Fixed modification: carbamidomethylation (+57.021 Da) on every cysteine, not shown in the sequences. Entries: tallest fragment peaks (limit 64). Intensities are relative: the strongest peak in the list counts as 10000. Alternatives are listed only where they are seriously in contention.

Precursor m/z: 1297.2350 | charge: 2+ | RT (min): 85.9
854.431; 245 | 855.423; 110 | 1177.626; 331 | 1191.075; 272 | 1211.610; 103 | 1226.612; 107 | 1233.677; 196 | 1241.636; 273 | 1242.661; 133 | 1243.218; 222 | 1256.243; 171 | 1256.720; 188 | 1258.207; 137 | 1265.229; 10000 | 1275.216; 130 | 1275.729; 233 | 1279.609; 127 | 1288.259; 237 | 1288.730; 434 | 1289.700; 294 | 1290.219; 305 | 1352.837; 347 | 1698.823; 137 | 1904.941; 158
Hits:
- IALALTAISLGTARPPPSM(ox)SAAGLAAR, probability 60%
Fragment ions: y13-CH4SO at 1177.626, y13 at 1241.636, parent-CH4SO++ at 1265.229, parent-NH3++ at 1288.730, b14 at 1352.837

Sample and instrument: Taxonomy: Homo sapiens. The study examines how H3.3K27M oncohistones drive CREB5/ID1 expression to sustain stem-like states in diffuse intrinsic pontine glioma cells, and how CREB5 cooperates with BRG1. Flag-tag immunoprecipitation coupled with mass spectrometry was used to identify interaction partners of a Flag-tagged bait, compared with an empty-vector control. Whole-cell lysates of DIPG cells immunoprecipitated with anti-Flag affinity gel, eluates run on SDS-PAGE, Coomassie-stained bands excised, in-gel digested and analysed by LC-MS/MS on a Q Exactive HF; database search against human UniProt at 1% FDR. Enzyme used for proteolysis: trypsin. Tandem mass spectra were obtained on Q Exactive HF by means of HCD fragmentation.